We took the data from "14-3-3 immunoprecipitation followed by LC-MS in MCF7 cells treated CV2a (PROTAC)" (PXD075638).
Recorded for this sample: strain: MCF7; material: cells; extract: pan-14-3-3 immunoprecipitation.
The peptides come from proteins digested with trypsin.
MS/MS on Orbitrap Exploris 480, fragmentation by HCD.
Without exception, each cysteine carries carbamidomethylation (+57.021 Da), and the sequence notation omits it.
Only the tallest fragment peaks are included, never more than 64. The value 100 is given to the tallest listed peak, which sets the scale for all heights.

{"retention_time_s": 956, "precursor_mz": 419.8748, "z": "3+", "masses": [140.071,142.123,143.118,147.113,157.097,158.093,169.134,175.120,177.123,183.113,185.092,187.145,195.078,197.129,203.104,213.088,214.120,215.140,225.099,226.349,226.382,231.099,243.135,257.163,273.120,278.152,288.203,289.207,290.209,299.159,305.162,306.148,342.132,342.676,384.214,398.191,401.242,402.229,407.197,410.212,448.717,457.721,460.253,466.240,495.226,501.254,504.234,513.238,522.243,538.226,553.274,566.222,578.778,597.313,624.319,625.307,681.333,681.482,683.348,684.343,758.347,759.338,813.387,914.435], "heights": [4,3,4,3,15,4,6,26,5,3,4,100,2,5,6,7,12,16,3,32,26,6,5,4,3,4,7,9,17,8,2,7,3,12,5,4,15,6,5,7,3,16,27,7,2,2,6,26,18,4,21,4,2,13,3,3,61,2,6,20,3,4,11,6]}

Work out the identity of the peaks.
y1 at 175.120 | y4 at 460.253 | y5 at 597.313 | y5^2 at 299.159 | y6 at 684.343 | y6^2 at 342.676 | y7 at 813.387 | y7^2 at 407.197 | y8 at 914.435 | y8^2 at 457.721 | y9^2 at 522.243 | b2 at 215.140 | y1-17 at 158.093 | y2-17 at 273.120 | y7-18^2 at 398.191 | y8-18^2 at 448.717 | y9-18^2 at 513.238 | b2-18 at 197.129 | a2 at 187.145 | internal ET-28 at 203.104 | internal ET-18 at 213.088 | internal SH at 225.099 | internal ET at 231.099 | internal LE at 243.135

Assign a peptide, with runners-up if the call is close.
TLETESHGLDR (0.99)
Probably mixed in: GVGASGSFR [z=2] - b2 at 157.097 | b3 at 214.120 | y4 at 466.240 | y5 at 553.274 | y7 at 681.333